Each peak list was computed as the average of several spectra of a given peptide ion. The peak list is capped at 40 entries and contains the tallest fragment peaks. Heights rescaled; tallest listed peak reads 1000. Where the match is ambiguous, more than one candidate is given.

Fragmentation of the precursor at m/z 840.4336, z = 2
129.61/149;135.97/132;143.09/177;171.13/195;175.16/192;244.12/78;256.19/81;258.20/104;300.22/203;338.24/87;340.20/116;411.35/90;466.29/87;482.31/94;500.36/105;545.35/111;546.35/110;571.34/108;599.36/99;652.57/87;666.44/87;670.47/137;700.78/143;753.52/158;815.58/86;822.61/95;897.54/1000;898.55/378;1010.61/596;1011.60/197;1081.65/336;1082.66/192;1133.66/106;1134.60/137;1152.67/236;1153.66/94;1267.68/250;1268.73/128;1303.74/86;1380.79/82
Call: AVELDAALGSSTVQYR (almost certain)
Elemental formula: C72H118N20O26
Annotation: 175.16 -> y1+ | 338.24 -> y2+ | 466.29 -> y3+ | 666.44 -> y5+ | 753.52 -> y6+ | 897.54 -> y8+ | 1010.61 -> y9+ | 1081.65 -> y10+ | 1152.67 -> y11+ | 1267.68 -> y12+ | 1380.79 -> y13+ | 171.13 -> b2+ | 300.22 -> b3+ | 599.36 -> b6+ | 670.47 -> b7+ | 1134.60 -> y11-H2O+ | 143.09 -> a2+ | 500.36 -> a5+ | 571.34 -> a6+ | 898.55 -> y8+ isotope | 1011.60 -> y9+ isotope | 1082.66 -> y10+ isotope | 1153.66 -> y11+ isotope | 1268.73 -> y12+ isotope

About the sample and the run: The sample analysed here came from Zea mays. Precursor fragmentation: HCD. Fragment tolerance: 0.5 m/z.